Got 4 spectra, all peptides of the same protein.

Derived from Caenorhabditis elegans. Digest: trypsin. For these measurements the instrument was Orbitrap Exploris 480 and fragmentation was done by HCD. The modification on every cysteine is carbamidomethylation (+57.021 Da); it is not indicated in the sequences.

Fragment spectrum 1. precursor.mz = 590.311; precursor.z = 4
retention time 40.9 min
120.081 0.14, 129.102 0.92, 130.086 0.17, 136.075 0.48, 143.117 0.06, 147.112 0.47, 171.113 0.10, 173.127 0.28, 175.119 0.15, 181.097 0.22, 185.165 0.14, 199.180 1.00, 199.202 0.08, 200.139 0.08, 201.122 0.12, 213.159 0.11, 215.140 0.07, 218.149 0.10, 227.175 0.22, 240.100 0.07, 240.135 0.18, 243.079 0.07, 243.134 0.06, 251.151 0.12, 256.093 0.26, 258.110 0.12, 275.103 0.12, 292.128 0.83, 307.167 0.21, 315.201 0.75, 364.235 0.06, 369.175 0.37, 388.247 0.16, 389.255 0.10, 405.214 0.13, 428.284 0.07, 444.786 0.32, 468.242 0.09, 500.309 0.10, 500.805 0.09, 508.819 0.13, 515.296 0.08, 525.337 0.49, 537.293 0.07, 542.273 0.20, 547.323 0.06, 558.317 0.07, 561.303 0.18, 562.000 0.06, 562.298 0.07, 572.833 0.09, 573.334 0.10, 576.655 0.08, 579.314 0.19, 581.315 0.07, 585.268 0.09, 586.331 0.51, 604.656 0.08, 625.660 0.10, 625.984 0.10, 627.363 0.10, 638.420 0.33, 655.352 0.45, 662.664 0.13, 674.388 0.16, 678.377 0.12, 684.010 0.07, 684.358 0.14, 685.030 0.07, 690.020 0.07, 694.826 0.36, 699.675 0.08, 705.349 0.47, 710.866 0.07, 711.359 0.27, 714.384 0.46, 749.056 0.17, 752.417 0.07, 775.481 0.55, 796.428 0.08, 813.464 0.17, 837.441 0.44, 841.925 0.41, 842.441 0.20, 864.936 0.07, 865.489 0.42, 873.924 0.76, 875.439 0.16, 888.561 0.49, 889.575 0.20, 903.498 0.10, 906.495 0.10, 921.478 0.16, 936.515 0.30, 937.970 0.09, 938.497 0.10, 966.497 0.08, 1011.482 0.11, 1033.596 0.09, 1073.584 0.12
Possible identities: {"LIEQKPNDSM[+15.9949]LHVYLGDITR": "very high, 99%"}
Assigned peaks: 136.075 = imm Y, 175.119 = y1, 199.180 = a2, 227.175 = b2, 389.255 = y3, 537.293 = y9++, 561.303 = y5, 625.660 = y16+++, 674.388 = y6, 710.866 = y12++, 711.359 = y18+++, 749.056 = y19+++, 837.441 = y7, 864.936 = y15-H2O++, 873.924 = y15++, 921.478 = b8-NH3, 936.515 = y8, 937.970 = y16++, 938.497 = b8, 1073.584 = y9

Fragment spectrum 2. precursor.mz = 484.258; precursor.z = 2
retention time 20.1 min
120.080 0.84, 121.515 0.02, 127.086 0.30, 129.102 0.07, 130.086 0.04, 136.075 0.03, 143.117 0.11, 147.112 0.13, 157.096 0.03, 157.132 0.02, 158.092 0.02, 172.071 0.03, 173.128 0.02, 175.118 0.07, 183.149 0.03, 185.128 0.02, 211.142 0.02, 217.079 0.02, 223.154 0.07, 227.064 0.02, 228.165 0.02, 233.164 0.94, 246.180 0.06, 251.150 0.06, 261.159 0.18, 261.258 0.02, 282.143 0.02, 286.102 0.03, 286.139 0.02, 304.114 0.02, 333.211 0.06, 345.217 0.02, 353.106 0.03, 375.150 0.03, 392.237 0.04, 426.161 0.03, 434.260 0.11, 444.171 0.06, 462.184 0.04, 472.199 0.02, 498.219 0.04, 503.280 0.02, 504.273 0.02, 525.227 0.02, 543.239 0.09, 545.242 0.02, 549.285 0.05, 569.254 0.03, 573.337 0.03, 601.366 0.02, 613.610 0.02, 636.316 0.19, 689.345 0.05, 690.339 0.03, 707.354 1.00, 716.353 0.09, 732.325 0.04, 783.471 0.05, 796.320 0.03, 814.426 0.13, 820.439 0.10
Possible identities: {"FIASDTSVK": "very high, 99%"}
Assigned peaks: 120.080 = imm F, 129.102 = y1-H2O, 130.086 = y1-NH3, 147.112 = y1, 157.132 = internal IA-CO, 185.128 = internal IA, 217.079 = internal DT, 233.164 = a2, 246.180 = y2, 261.159 = b2, 286.102 = internal SDT-H2O, 304.114 = internal SDT, 333.211 = y3, 375.150 = internal ASDT, 434.260 = y4, 549.285 = y5, 636.316 = y6, 689.345 = y7-H2O, 707.354 = y7, 820.439 = y8

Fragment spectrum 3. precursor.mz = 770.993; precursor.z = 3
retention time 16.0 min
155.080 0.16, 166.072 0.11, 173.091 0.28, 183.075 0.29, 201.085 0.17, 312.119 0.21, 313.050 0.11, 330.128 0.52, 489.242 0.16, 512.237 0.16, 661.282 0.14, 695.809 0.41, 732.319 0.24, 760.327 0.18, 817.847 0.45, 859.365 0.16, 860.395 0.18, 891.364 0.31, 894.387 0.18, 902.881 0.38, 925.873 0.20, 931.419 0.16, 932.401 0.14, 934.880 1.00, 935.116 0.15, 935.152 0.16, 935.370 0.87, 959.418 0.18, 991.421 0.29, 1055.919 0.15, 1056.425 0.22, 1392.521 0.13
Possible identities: {"EAEISM[+15.9949]DESEDKAQNEAENR": "very high, 99%"}
Assigned peaks: 173.091 = a2, 183.075 = b2-H2O, 201.085 = b2, 312.119 = b3-H2O, 330.128 = b3, 489.242 = y4, 512.237 = b5-H2O, 661.282 = y17+++, 695.809 = y12++, 732.319 = y6, 760.327 = y13++, 817.847 = y14++, 859.365 = y15-CH4SO++, 860.395 = y7, 891.364 = y15++, 902.881 = y16-CH4SO++, 925.873 = y16-H2O++, 931.419 = y8, 934.880 = y16++, 959.418 = y17-CH4SO++, 991.421 = y17++

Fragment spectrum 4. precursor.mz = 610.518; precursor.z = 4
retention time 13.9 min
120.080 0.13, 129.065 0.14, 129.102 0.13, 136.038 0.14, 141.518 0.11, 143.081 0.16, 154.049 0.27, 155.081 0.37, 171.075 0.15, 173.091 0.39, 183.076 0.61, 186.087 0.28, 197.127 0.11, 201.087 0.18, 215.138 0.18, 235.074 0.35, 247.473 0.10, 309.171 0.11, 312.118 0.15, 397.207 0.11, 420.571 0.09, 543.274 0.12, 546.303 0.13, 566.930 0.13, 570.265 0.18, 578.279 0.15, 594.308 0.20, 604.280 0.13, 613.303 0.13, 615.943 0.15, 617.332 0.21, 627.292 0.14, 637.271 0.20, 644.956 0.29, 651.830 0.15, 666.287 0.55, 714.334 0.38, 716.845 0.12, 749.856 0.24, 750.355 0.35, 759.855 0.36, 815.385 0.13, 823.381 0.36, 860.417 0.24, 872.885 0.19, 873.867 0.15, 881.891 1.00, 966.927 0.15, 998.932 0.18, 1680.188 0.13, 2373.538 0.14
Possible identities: {"EAEISM[+15.9949]DESEDKAQNEAENRK": "very high, 99%"}
Assigned peaks: 129.102 = y1-H2O, 173.091 = a2, 183.076 = b2-H2O, 201.087 = b2, 235.074 = internal SM[+15.9949], 309.171 = y5++, 312.118 = b3-H2O, 546.303 = y4, 594.308 = y10++, 617.332 = y5, 637.271 = y16+++, 651.830 = y11++, 666.287 = y17+++, 759.855 = y13++, 815.385 = y14-H2O++, 860.417 = y7, 872.885 = y15-H2O++, 881.891 = y15++, 966.927 = y17-CH4SO++, 998.932 = y17++

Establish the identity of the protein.
Tetratricopeptide repeat-containing protein trd-1 (trd-1, P41842).

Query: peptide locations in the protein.
LIEQKPNDSMLHVYLGDITR (415-434), EAEISMDESEDKAQNEAENR (603-622), EAEISMDESEDKAQNEAENRK (603-623), FIASDTSVK (714-722).

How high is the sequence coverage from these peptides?
They cover 50 of 771 residues (6%).